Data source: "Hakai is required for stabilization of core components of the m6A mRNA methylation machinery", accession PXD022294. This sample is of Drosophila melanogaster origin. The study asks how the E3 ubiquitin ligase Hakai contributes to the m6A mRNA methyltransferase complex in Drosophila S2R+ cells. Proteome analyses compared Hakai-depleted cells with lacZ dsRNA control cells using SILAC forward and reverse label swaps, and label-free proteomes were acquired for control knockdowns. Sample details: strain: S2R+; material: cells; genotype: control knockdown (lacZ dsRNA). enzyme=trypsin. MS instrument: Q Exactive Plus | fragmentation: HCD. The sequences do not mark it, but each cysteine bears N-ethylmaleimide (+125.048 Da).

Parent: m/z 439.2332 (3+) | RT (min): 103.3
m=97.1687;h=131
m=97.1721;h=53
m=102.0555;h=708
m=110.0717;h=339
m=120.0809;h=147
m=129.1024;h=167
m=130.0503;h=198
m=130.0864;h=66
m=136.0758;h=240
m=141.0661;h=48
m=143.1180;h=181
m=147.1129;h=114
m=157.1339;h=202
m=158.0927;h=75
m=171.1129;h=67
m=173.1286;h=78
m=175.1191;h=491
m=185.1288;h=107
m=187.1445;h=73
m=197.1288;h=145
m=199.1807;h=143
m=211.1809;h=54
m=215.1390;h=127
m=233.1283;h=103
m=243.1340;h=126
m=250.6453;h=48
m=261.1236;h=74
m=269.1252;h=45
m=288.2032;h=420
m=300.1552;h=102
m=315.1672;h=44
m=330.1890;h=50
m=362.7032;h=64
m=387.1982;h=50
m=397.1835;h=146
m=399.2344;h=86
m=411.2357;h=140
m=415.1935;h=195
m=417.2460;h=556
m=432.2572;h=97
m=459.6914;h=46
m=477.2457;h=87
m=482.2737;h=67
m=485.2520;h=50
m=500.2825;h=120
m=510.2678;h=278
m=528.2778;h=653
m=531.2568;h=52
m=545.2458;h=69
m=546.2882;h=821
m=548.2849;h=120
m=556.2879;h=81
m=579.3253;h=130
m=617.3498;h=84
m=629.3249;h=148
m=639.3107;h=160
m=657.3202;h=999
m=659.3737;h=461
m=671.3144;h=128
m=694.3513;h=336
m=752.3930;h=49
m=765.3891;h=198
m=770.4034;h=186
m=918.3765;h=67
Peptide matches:
- ERELELEELR, probability 99%
PTMs: none
Formula: C55H94N16O21
Monoisotopic mass: 1314.6779 Da
Share of listed intensity explained: 59%
Backbone bonds with an ion: 7 of 9
Source protein: RE72291p (GM130, Q8IGK8)
Location: 178-187
Protein's organism: Drosophila melanogaster
Neutral mass: 1314.678 Da
Order taken from the database: E1-E3
Matched peaks:
ion	m/z
b5	657.3202
y4	546.2882
a1	102.0555
b4	528.2778
y3	417.2460
y1	175.1191
y5	659.3737
y2	288.2032
b4-H2O	510.2678
b3	415.1935
b6	770.4034
b5-H2O	639.3107
a5	629.3249
b3-H2O	397.1835
int EL-CO	215.1390
int EL	243.1340
a4	500.2825
y3-H2O	399.2344
y1-NH3	158.0927
a3	387.1982
y5(2+)	330.1890
b6-H2O	752.3930
b2-NH3	269.1252
Apparently also in the isolation window: KANYAVDAYFR (3+, m/z 439.89): b4 477.2457, y3 485.2520, b5 548.2849, y4 556.2879, y5 671.3144